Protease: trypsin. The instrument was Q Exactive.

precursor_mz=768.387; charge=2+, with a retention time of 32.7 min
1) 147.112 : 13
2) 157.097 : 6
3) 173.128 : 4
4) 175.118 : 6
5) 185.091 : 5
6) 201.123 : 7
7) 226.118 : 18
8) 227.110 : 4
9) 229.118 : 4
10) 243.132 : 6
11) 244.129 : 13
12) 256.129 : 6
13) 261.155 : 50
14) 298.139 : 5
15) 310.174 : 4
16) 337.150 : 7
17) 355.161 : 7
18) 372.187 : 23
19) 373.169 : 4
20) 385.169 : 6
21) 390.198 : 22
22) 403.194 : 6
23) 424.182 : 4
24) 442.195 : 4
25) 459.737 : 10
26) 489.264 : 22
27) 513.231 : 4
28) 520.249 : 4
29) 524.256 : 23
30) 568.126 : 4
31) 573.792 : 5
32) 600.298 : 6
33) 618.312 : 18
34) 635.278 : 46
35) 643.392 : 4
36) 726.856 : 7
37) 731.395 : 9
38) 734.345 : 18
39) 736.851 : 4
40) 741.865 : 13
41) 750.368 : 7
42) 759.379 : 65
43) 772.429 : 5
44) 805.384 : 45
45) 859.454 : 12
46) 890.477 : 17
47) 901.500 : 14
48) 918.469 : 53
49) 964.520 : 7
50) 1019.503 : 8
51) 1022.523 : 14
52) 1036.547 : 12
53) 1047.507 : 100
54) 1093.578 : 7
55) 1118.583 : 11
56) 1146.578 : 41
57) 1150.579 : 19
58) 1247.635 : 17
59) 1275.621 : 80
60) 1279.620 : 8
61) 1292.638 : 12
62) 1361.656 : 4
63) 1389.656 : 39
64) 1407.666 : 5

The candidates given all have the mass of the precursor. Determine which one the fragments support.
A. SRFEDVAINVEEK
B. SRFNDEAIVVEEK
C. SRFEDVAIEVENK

C: SRFEDVAIEVENK.

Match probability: 99%
Identified fragments: y1 147.11, internal EV-28 201.12, b2-17 227.11, internal EV 229.12, internal IE 243.13, y2-17 244.13, y2 261.16, y3-18 372.19, y3-17 373.17, y3 390.20, b7^2 403.19, b8^2 459.74, y4 489.26, b4 520.25, b9^2 524.26, b10^2 573.79, y5-18 600.30, y5 618.31, b5 635.28, y6 731.40, b6 734.35, parent-18^2 759.38, b7 805.38, a8 890.48, y8 901.50, b8 918.47, b9 1047.51, a10 1118.58, b10 1146.58, b11 1275.62, y11 1292.64, b12 1389.66